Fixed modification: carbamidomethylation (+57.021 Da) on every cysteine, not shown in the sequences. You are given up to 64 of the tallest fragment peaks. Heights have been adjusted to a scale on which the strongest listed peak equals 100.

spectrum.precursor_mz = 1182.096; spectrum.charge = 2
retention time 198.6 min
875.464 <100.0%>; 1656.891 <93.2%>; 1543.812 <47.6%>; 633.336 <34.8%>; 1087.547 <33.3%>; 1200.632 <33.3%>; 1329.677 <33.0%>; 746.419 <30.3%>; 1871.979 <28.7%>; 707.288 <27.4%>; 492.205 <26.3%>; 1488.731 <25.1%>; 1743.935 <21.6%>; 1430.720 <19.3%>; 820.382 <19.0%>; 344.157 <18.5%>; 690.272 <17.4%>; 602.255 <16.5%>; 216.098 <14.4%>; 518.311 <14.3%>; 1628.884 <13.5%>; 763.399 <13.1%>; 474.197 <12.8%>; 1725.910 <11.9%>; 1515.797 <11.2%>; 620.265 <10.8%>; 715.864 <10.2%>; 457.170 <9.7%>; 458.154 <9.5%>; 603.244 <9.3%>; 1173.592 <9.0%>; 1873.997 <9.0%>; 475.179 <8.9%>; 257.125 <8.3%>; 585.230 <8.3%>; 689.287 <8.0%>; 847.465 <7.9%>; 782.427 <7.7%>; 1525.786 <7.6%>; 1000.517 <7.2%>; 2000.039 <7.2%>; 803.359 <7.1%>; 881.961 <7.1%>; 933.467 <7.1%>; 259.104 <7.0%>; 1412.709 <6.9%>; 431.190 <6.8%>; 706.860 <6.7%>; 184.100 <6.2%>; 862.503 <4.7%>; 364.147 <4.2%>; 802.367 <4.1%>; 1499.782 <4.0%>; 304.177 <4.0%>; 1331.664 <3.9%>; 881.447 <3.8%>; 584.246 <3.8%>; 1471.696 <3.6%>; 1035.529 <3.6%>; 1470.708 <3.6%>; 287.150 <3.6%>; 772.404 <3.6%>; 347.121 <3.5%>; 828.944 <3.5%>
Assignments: 875.46 = b7+, 1656.89 = b14+, 1543.81 = b13+, 633.34 = b5+, 1087.55 = b9+, 1200.63 = b10+, 1329.68 = b11+, 746.42 = b6+, 1871.98 = b16+, 707.29 = y7+, 492.21 = y5+, 1488.73 = y14+, 1743.94 = b15+, 1430.72 = b12+, 820.38 = y8+, 344.16 = int SQQ, 690.27 = y7-NH3+, 602.26 = y6-H2O+, 216.10 = int SQ, 518.31 = b4+, 1628.88 = a14+, 763.40 = b13-H2O++, 474.20 = y5-H2O+, 1725.91 = b15-H2O+, 620.27 = y6+, 715.86 = b12++, 603.24 = y6-NH3+, 1173.59 = parent-NH3++, 475.18 = y5-NH3+, 257.13 = int QQ, 689.29 = y7-H2O+, 847.47 = a7+, 1525.79 = b13-H2O+, 1000.52 = b17++, 2000.04 = b17+, 803.36 = y8-NH3+, 933.47 = y9+, 259.10 = y3-H2O+, 1412.71 = b12-H2O+, 431.19 = int SQQS, 706.86 = b12-H2O++, 364.15 = y4+, 802.37 = y8-H2O+, 304.18 = b2+, 1471.70 = y14-NH3+, 1035.53 = b18-NH3++, 1470.71 = y14-H2O+, 287.15 = b2-NH3+, 772.40 = b13++, 347.12 = y4-NH3+, 828.94 = b14++
Suggested sequence: FRTIDIEPDIETLLSQQSGNS (secure, 99%)
Modifications: none
Monoisotopic mass: 2362.1652 Da
Matched intensity: 91%
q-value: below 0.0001
Protein: Glutathione peroxidase 1 (Gpx1, P11352)
Position in protein: 181-201
Taxon: Mus musculus
Measured neutral mass: 2362.177 Da
Stretches of unproven order: F1-R2, T3-I4, P8-D9, S18-S21

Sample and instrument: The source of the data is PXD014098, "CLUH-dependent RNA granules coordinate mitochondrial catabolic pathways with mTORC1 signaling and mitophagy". The sample derives from Mus musculus. Proteins extracted in 4% SDS, acetone precipitated, reduced/alkylated, LysC/trypsin digested, SDB-RPS StageTip desalted; Easy nLC 1000 with 50 cm C18 column, 240 min gradient, Q Exactive Plus DDA top10 HCD; MaxQuant LFQ. Experimental condition: material: primary hepatocytes; genotype: liver-specific Cluh knockout. The protein sample was treated with trypsin for digestion. Fragmentation mode: HCD.